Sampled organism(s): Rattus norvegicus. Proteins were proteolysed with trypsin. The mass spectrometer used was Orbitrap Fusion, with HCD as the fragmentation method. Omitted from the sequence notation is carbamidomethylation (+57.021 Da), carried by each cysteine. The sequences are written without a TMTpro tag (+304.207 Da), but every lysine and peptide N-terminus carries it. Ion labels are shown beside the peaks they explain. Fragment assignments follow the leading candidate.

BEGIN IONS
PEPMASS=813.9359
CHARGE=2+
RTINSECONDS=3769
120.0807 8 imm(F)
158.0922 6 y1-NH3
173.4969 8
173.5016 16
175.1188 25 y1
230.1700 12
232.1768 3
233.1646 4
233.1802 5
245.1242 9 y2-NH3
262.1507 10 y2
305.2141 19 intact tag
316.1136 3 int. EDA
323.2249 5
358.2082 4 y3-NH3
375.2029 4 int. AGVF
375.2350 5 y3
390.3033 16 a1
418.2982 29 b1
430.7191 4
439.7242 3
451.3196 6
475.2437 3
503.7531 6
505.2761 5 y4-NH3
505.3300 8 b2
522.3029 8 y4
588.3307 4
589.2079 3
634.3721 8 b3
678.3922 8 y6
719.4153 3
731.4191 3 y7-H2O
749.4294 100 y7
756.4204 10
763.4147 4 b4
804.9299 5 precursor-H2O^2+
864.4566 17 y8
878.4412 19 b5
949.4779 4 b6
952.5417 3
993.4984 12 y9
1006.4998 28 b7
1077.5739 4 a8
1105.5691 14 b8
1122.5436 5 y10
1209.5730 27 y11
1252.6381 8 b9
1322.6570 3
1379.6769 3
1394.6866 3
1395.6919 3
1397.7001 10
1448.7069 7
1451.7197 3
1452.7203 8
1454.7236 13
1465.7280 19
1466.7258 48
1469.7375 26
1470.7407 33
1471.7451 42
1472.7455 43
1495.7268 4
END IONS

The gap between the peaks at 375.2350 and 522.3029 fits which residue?
Observed 147.0679, residue mass 147.0684, matched to phenylalanine (F).

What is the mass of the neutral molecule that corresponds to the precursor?
1625.857 Da, from (m/z − 1.00728) × 2.

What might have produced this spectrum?
LSEEDAGVFISR (0.99)

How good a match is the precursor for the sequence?
Error in ppm: -0.8 (calculated m/z 813.9365).

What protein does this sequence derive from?
Nitric oxide synthase 1 (Nos1, P29476), residues 1372 to 1383 (other genes whose proteins hold it: 1).

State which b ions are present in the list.
b1, b2, b3, b4, b5, b6, b7, b8 and b9.